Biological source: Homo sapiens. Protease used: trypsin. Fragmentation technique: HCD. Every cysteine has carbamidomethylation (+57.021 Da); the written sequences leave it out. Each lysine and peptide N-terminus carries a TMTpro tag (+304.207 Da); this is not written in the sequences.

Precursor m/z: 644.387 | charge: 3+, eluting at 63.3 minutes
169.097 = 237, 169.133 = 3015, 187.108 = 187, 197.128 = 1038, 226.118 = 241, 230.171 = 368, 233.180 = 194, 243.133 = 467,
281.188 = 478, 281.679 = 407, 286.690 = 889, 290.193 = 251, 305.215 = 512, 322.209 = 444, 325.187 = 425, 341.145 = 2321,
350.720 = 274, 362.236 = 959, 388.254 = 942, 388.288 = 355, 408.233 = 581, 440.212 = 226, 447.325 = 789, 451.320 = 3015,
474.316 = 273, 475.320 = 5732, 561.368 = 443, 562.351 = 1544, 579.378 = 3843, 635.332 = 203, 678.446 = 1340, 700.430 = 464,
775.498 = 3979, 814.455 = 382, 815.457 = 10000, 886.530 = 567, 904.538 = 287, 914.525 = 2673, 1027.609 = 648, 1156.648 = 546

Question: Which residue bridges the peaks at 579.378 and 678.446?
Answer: They sit 99.068 apart, and that matches valine (V) (residue mass 99.068).

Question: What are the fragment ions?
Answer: 451.320 -> y1 +K, 579.378 -> y2 +Q, 290.193 -> y2 2+, 678.446 -> y3 +V, 775.498 -> y4 +P, 388.254 -> y4 2+, 904.538 -> y5 +E, 362.236 -> b1 +G, 475.320 -> b2 +L, 700.430 -> b5 +PAG, 815.457 -> b6 +D, 914.525 -> b7 +V, 1027.609 -> b8 +L, 1156.648 -> b9 +E, 561.368 -> y2-H2O, 562.351 -> y2-NH3, 281.679 -> y2-NH3 2+, 886.530 -> y5-H2O, 447.325 -> a2, 169.097 -> int PA, 169.133 -> int PV-CO, 197.128 -> int PV, 226.118 -> int PAG, 243.133 -> int LE, 325.187 -> int PVQ, 341.145 -> int PAGD, 440.212 -> int PAGDV, 305.215 -> whole tag

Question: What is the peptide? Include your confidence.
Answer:
1. GLPAGDVLEPVQK, almost certain, 99%

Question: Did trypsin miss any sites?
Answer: No.

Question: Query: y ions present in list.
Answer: y1, y2, y3, y4 and y5.

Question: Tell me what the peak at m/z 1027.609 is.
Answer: Assignment for m/z 1027.609: b8, i.e. the first 8 residues (GLPAGDVL), charge 1+.

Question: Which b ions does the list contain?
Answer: b1, b2, b5, b6, b7, b8 and b9.